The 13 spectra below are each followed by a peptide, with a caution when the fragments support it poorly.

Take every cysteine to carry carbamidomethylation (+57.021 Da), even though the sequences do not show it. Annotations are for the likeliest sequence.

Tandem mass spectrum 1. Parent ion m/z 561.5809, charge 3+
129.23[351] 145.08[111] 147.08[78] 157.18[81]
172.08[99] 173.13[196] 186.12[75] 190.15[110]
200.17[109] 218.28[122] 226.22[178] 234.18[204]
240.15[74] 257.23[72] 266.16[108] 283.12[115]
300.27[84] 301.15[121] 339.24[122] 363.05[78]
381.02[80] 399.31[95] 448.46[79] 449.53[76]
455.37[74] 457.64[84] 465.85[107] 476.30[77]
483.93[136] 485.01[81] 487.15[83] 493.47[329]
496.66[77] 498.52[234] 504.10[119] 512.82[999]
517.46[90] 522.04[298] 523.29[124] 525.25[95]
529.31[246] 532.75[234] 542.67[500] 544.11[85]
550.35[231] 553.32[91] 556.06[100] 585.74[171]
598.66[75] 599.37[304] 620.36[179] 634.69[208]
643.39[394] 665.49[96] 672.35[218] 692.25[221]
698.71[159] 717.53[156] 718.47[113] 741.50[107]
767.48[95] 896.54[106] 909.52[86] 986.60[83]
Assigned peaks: 147.08 (y1+), 234.18 (y2+), 363.05 (y3+), 620.36 (y5+), 717.53 (y6+), 542.67 (y9++), 598.66 (y10++), 634.69 (y11++), 692.25 (y12++), 173.13 (b2+), 301.15 (b3+), 487.15 (b5+), 483.93 (b9++), 129.23 (y1-H2O+), 493.47 (y9-H3PO4++), 283.12 (b3-H2O+), 145.08 (a2+), 523.29 (b10-H2O++ or y14+++), 529.31 (p-H3PO4+++)
Suggested sequence: DGQDAIAQS(ph)PEKESK (0.99)

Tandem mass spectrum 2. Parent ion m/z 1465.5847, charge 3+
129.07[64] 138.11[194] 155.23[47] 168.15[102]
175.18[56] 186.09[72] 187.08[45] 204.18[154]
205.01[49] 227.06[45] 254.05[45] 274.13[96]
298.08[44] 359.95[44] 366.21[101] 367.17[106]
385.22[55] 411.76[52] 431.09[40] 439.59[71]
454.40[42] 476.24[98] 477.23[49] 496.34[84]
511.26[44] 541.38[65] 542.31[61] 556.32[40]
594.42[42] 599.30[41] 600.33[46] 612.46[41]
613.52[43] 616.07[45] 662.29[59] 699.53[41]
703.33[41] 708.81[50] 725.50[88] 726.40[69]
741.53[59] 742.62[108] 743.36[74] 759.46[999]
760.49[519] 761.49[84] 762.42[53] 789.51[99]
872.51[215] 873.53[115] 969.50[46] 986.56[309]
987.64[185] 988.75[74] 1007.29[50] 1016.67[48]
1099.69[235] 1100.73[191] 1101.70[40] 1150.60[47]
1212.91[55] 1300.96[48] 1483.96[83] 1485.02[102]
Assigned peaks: no assignments
Suggested sequence: unidentified

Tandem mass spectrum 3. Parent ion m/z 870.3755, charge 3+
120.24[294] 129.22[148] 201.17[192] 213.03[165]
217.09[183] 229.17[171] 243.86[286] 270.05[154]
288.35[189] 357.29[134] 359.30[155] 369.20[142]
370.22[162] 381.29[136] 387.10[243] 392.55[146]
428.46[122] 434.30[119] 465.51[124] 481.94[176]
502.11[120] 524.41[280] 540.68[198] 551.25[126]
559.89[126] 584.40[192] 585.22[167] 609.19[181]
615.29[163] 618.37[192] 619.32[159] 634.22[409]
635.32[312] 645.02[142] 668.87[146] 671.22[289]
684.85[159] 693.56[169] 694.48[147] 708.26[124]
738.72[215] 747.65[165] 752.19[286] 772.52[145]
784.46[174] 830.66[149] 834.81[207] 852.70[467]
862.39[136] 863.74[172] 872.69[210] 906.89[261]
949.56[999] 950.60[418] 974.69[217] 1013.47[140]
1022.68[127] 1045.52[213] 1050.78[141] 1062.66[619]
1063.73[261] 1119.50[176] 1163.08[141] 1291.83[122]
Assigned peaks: 434.30 (y4+), 634.22 (y6+), 747.65 (y7+), 862.39 (y8+), 949.56 (y9+), 1062.66 (y10+), 201.17 (b2+), 1119.50 (b10+), 129.22 (y1-H2O+), 1045.52 (y10-NH3+), 270.05 (b3-H3PO4+), 357.29 (b4-H3PO4+), 752.19 (b7-H3PO4+), 668.87 (b13-H3PO4++), 950.60 (y9+ isotope), 1063.73 (y10+ isotope)
Suggested sequence: LSS(ph)SDS(ph)IGPDVTDILSDIAEEASK (0.35); or LSSS(ph)DS(ph)IGPDVTDILSDIAEEASK (0.25); or LSS(ph)SDSIGPDVT(ph)DILSDIAEEASK (0.10); or LSS(ph)S(ph)DSIGPDVTDILSDIAEEASK (0.10)

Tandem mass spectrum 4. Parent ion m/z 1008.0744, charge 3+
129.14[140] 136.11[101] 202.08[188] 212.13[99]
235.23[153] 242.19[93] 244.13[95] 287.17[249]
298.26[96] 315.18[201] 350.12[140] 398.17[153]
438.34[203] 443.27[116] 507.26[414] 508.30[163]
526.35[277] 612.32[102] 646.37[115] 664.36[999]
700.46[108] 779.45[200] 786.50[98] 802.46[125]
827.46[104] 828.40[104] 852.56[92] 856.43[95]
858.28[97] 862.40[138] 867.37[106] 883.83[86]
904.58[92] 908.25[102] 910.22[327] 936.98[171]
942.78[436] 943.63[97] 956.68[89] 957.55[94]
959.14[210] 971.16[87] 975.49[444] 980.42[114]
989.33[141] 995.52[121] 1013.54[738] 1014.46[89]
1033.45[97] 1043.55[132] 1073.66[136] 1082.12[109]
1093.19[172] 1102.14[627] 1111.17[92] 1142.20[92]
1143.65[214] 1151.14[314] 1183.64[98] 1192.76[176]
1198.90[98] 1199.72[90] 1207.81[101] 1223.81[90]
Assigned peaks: no assignments
Suggested sequence: no reliable match

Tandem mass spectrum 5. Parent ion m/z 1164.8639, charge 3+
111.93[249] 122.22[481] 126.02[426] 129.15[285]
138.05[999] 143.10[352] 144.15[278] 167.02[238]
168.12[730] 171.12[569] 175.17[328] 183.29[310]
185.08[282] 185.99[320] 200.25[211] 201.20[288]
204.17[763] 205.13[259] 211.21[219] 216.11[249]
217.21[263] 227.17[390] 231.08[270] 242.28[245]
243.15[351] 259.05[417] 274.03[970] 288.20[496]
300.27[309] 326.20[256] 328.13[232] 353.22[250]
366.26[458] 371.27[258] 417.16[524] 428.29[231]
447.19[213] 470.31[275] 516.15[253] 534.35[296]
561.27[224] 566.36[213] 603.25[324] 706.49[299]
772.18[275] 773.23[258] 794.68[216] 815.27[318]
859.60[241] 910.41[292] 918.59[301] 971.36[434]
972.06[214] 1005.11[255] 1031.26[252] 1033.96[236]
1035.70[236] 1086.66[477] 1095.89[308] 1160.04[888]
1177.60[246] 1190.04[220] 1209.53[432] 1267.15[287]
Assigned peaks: no assignments
Suggested sequence: unidentified

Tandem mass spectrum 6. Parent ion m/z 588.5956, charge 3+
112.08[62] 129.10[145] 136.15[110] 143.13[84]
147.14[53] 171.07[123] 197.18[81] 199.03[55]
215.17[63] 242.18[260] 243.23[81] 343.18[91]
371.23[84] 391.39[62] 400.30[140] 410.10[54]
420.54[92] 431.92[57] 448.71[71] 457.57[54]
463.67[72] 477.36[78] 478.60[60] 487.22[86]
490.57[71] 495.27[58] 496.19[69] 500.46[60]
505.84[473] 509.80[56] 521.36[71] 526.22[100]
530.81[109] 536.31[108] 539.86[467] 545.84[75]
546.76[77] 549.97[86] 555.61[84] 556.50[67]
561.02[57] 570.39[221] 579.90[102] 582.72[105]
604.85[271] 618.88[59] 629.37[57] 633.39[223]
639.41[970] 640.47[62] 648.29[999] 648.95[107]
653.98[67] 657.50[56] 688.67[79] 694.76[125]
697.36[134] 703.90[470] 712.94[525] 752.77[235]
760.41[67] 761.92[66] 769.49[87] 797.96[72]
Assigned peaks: 400.30 (y4+), 420.54 (y8++), 448.71 (y9++), 477.36 (y10++), 505.84 (y11++), 570.39 (y12++), 653.98 (y13++), 697.36 (y14++), 761.92 (y15++), 129.10 (b2+), 242.18 (b3+), 371.23 (b4+), 648.29 (y14-H3PO4++), 712.94 (y15-H3PO4++), 769.49 (y16-H3PO4++), 797.96 (y17-H3PO4++), 343.18 (y6++ or a4+), 604.85 (b13++ or y13-H3PO4++), 582.72 (p-H2O+++)
Suggested sequence: AGLESS(ph)EGGGGPERPGAR (0.70); or AGLES(ph)SEGGGGPERPGAR (0.25)

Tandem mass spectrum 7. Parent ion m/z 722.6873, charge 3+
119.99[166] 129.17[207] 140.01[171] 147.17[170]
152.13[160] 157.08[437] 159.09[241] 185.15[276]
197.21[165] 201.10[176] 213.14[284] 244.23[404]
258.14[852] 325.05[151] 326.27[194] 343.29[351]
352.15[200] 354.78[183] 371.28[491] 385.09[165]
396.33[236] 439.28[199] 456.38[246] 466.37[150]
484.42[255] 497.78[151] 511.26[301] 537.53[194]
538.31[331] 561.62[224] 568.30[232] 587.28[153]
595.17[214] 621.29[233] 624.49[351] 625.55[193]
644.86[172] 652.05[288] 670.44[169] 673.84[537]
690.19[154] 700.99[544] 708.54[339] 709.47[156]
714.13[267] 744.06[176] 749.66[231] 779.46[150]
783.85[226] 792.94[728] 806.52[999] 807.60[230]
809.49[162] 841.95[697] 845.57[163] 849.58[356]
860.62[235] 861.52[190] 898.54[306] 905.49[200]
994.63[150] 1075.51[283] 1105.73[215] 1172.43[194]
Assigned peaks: 147.17 (y1+), 244.23 (y2+), 806.52 (y7+), 905.49 (y8+), 1105.73 (y10+), 841.95 (y15++), 898.54 (y16++), 159.09 (b2+), 258.14 (b3+), 371.28 (b4+), 484.42 (b5+), 129.17 (y1-H2O+), 708.54 (y7-H3PO4+), 700.99 (y13-H3PO4++), 849.58 (y16-H3PO4++), 466.37 (b5-H2O+), 456.38 (a5+), 792.94 (y15-H3PO4++ or y14++), 690.19 (p-H3PO4+++)
Suggested sequence: TGVLLPSS(ph)PEAEVPGKLS(ph)PK (0.95)

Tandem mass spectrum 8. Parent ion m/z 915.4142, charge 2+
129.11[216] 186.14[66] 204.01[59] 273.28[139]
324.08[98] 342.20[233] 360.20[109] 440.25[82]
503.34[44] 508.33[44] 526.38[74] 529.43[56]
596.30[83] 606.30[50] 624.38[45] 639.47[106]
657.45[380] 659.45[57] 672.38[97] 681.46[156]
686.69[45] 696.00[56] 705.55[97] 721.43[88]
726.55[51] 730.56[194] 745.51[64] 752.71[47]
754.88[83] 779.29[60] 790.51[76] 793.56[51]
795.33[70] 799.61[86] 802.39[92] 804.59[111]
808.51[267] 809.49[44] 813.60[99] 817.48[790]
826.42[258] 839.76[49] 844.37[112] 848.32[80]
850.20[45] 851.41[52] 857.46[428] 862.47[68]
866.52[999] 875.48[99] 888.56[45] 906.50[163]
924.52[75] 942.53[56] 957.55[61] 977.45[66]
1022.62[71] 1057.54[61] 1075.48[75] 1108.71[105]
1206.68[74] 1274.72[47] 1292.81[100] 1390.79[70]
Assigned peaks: 503.34 (y4+), 657.45 (y6+), 1022.62 (y9+), 1206.68 (y11+), 1390.79 (y13+), 696.00 (y13++), 273.28 (b3+), 440.25 (b4+), 624.38 (b6+), 721.43 (b7+), 808.51 (b8+), 129.11 (y1-H2O+), 639.47 (y6-H2O+), 726.55 (y7-H3PO4+), 924.52 (y9-H3PO4+), 1108.71 (y11-H3PO4+), 1292.81 (y13-H3PO4+), 730.56 (y14-H3PO4++), 342.20 (b4-H3PO4+), 526.38 (b6-H3PO4+), 606.30 (b6-H2O+), 790.51 (b8-H2O+), 888.56 (b9-NH3+), 1075.48 (b11-H3PO4+), 793.56 (b16-H3PO4++), 596.30 (a6+), 866.52 (p-H3PO4++), 906.50 (p-H2O++), 809.49 (b8+ isotope)
Suggested sequence: SGKS(ph)PSPSPTS(ph)PGSLRK (0.85); or SGKS(ph)PSPS(ph)PTSPGSLRK (0.05)

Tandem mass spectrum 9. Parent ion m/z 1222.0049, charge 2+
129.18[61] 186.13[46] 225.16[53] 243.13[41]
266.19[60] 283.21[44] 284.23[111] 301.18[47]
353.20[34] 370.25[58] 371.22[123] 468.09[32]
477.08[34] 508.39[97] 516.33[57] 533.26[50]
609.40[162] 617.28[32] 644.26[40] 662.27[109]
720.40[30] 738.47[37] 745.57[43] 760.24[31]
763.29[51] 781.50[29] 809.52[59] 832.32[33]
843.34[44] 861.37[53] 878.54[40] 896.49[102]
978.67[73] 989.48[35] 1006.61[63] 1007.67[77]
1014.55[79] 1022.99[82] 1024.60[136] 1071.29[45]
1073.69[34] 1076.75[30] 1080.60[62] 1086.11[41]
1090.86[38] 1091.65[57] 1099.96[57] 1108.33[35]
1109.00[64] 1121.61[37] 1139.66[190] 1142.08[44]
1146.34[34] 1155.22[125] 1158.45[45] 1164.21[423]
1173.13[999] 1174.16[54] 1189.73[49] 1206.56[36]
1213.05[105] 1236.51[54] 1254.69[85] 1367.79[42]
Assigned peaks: 371.22 (y3+), 508.39 (y4+), 609.40 (y5+), 738.47 (y6+), 809.52 (y7+), 896.49 (y8+), 1024.60 (y9+), 1139.66 (y10+), 1254.69 (y11+), 1367.79 (y12+), 186.13 (b2+), 301.18 (b3+), 760.24 (b6+), 861.37 (b7+), 129.18 (y1-H2O+), 266.19 (y2-H2O+), 353.20 (y3-H2O+), 720.40 (y6-H2O+), 878.54 (y8-H2O+), 1006.61 (y9-H2O+), 1121.61 (y10-H2O+), 1022.99 (y18-H3PO4++), 283.21 (b3-H2O+), 370.25 (b4-H3PO4+), 533.26 (b5-H3PO4+), 662.27 (b6-H3PO4+), 763.29 (b7-H3PO4+), 843.34 (b7-H2O+), 978.67 (b9-H3PO4+), 1091.65 (b10-H3PO4+), 1206.56 (b11-H3PO4+), 284.23 (y2+ or b3-NH3+), 1173.13 (p-H3PO4++), 1213.05 (p-H2O++)
Suggested sequence: GKDS(ph)YETSQLDDQSAETHSHK (0.95)

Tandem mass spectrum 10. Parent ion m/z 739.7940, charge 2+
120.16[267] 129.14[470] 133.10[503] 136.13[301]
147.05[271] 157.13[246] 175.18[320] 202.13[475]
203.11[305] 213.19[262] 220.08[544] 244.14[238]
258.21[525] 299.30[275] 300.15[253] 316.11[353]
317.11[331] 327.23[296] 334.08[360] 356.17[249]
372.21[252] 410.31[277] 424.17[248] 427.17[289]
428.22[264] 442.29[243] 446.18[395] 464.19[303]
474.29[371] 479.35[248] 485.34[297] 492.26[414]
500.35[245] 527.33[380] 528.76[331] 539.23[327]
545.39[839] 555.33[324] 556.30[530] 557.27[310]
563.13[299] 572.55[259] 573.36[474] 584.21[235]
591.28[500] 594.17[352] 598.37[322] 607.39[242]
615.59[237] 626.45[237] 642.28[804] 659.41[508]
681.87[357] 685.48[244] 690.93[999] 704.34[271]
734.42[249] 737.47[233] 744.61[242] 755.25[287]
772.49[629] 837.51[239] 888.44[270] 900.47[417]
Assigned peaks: 133.10 (y1+), 220.08 (y2+), 334.08 (y3+), 591.28 (y5+), 704.34 (y6+), 175.18 (b2+), 356.17 (b3+), 888.44 (b8+), 157.13 (b2-H2O+), 258.21 (b3-H3PO4+), 492.26 (b5-H3PO4+), 563.13 (b6-H3PO4+), 147.05 (a2+), 690.93 (p-H3PO4++), 120.16 (F immonium)
Suggested sequence: SST(ph)SFANIQENSN (0.40); or SS(ph)TSFANIQENSN (0.30); or SSTS(ph)FANIQENSN (0.25)

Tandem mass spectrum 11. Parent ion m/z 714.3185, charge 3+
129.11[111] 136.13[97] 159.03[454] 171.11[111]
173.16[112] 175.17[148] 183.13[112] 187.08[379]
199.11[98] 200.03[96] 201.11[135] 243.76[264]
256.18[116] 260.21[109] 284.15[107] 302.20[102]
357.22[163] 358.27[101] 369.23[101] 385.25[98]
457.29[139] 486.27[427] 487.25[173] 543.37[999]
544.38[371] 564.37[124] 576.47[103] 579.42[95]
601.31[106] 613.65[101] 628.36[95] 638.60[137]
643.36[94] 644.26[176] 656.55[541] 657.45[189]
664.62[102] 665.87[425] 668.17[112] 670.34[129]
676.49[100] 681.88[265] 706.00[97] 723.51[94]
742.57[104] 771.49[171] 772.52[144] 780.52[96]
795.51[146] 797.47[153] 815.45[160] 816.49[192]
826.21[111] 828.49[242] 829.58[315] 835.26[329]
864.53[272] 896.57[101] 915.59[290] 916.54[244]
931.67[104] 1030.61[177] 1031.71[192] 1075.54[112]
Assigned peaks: 175.17 (y1+), 486.27 (y4+), 243.76 (y4++), 543.37 (y5+), 656.55 (y6+), 771.49 (y7+), 828.49 (y8+), 915.59 (y9+), 1030.61 (y10+), 835.26 (y16++), 187.08 (b2+), 816.49 (b9+), 256.18 (b3-H2O+), 357.22 (b4-H2O+), 670.34 (b7-H2O+), 159.03 (a2+), 681.88 (p-H3PO4+++), 487.25 (y4+ isotope), 544.38 (y5+ isotope)
Suggested sequence: SVSTPSEAGS(ph)QDSGDLGPLTR (0.30); or SVST(ph)PSEAGSQDSGDLGPLTR (0.25); or SVS(ph)TPSEAGSQDSGDLGPLTR (0.20); or SVSTPS(ph)EAGSQDSGDLGPLTR (0.15)

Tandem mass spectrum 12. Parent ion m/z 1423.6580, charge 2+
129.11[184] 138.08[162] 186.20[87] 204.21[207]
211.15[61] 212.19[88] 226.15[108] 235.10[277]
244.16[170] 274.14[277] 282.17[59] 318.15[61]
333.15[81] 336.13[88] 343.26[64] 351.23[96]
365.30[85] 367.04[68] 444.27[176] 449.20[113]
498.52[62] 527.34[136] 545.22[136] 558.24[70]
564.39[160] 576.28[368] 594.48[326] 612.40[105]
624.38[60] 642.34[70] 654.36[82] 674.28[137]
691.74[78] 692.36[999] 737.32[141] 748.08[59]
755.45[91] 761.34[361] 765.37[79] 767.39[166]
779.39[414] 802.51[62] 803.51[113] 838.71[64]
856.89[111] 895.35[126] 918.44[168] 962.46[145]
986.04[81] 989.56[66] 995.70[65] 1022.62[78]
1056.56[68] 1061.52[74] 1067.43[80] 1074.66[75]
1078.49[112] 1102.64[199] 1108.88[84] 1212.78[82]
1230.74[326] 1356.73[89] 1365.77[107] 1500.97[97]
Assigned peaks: no assignments
Suggested sequence: no confident match

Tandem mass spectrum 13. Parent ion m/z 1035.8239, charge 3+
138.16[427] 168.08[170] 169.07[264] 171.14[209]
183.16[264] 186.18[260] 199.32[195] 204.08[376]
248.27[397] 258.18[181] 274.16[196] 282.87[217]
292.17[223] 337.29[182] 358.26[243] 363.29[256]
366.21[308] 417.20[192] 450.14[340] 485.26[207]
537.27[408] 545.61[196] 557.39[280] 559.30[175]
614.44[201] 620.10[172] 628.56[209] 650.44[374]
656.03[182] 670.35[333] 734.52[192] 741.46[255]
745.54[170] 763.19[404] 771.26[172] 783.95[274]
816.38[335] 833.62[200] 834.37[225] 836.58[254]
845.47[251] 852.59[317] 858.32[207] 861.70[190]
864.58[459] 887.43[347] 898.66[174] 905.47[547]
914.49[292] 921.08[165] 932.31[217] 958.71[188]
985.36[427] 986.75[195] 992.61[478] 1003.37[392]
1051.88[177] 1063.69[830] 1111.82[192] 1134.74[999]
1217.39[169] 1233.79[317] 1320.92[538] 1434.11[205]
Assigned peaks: 248.27 (y2+), 363.29 (y3+), 450.14 (y4+), 537.27 (y5+), 650.44 (y6+), 864.58 (y8+), 992.61 (y9+), 1063.69 (y10+), 1134.74 (y11+), 1233.79 (y12+), 1320.92 (y13+), 932.31 (b9+), 986.75 (b20++), 745.54 (y7-H2O+), 834.37 (b9-H3PO4+), 914.49 (b9-H2O+), 905.47 (b10-H3PO4+)
Suggested sequence: S(ph)M(ox)SETGTAAAPGVSSELLSVAAQTLLSSDTK (0.35); or SM(ox)S(ph)ETGTAAAPGVSSELLSVAAQTLLSSDTK (0.30); or SM(ox)SET(ph)GTAAAPGVSSELLSVAAQTLLSSDTK (0.15); or SM(ox)SETGT(ph)AAAPGVSSELLSVAAQTLLSSDTK (0.10)

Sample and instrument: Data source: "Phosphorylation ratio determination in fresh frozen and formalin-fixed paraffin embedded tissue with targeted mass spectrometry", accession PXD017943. Material from Homo sapiens was analysed. The instrument was Orbitrap Fusion Lumos. Fragment m/z values are accurate only to about 0.5.